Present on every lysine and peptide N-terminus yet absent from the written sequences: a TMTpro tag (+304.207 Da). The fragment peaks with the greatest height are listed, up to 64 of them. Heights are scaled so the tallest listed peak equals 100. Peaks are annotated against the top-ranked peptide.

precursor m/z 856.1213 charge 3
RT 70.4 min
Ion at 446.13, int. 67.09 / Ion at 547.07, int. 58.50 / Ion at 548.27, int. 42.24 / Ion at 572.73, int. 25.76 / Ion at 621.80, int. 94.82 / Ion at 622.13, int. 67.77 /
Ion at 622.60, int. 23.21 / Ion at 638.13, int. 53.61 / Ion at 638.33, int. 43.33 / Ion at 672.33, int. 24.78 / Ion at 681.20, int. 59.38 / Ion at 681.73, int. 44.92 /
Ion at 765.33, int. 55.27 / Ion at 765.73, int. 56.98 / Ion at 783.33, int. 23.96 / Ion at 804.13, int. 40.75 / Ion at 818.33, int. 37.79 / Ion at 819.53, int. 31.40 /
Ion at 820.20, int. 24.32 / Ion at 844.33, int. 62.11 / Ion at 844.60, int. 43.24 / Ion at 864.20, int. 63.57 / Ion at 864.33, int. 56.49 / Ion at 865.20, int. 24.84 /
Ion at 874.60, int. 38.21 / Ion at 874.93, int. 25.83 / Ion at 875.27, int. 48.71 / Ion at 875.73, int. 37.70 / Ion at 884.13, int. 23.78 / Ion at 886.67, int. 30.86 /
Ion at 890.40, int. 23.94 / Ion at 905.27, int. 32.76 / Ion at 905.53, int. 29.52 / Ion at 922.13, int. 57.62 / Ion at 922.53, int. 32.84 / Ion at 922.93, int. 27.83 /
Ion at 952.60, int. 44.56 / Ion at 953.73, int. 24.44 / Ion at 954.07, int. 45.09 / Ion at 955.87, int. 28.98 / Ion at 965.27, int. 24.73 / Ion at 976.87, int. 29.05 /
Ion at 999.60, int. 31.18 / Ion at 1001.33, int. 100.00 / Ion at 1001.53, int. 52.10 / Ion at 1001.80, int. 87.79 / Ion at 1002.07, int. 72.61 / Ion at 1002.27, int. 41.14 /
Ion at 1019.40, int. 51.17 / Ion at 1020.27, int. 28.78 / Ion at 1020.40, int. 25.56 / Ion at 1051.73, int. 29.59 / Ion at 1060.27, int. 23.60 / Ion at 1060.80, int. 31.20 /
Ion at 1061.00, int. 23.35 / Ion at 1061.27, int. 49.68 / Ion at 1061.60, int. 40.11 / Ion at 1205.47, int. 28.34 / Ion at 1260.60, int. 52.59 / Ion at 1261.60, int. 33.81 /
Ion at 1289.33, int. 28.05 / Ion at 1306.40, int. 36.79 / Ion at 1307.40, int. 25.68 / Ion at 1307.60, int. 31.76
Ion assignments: 446.13 is y4 | 547.07 is y5 | 638.33 is b3 | 672.33 is b10-H2O 2+ | 681.20 is b10 2+ | 818.33 is y8 | 864.33 is b5 | 865.20 is b5 isotope | 874.93 is b13 2+ | 905.27 is y9 | 954.07 is b15 2+ | 955.87 is y18-H2O 2+ | 965.27 is y18 2+ | 1019.40 is y10 | 1020.27 is y10 isotope | 1061.27 is b17 2+ | 1205.47 is y11 | 1260.60 is b9 | 1261.60 is b9 isotope | 1306.40 is y12 | 1307.40 is y12 isotope
Proposed peptide: GYLPEPVTVTWNSGTLTN[Deamidated]GVR
Confidence: 0.90
Alternatives: none found
Mods: deamidation on N18
Intensity explained: 31%

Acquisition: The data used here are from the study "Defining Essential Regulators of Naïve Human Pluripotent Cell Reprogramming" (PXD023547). The sample analysed here came from Homo sapiens. Conditions of this sample: material: pluripotent stem cell chromatin; extract: anti-PCGF3+5 chromatin immunoprecipitation (RIME). The protein sample was treated with trypsin for digestion. Mass spectrometer: Orbitrap Fusion Lumos. Fragmentation method: CID. Fragment masses are of low resolution, good to about 0.5 m/z.